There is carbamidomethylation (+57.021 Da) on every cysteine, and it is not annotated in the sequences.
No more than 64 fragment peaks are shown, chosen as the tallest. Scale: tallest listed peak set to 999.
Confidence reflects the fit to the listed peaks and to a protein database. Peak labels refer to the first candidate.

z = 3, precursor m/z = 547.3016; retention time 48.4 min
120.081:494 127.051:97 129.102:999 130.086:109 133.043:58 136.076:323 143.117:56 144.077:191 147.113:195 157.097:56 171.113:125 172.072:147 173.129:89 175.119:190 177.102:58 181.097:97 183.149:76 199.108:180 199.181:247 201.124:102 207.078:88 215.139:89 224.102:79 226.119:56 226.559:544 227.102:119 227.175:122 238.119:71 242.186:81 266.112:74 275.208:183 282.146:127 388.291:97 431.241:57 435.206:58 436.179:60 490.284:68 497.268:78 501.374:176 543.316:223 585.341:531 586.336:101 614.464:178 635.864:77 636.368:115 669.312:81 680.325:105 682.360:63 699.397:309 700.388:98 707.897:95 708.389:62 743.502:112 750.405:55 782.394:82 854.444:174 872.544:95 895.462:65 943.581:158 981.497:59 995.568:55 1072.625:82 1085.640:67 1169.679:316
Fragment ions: 147.113 y1 +K, 275.208 y2 +K, 388.291 y3 +I, 501.374 y4 +L, 614.464 y5 +I, 743.502 y6 +E, 872.544 y7 +E, 943.581 y8 +A, 1072.625 y9 +E, 1169.679 y10 +P, 585.341 y10(2+), 635.864 y11(2+) +T, 172.072 b2 +NG, 129.102 y1-H2O, 130.086 y1-NH3, 144.077 a2, 669.312 internal PEAEEI, 636.368 y11(2+) isotope
Ranking:
- NGPTTPEAEEILIKK: 0.99
Elemental formula: C72H122N18O25
Mass error: +0.1 ppm
Cleavages seen: 12 of 14
Species: Fervidobacterium pennivorans
Peptide ends: one end was not made by the enzyme
Order not fixed by the main ion series: N1-G2, P3-T4

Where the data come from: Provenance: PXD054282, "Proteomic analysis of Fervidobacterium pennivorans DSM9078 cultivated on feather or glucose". The origin of the sample is Fervidobacterium pennivorans DSM 9078. Conditions of this sample: strain: DSM 9078; genome: CP003260. The sample was digested using trypsin. Mass spectrometer used: Orbitrap Exploris 480.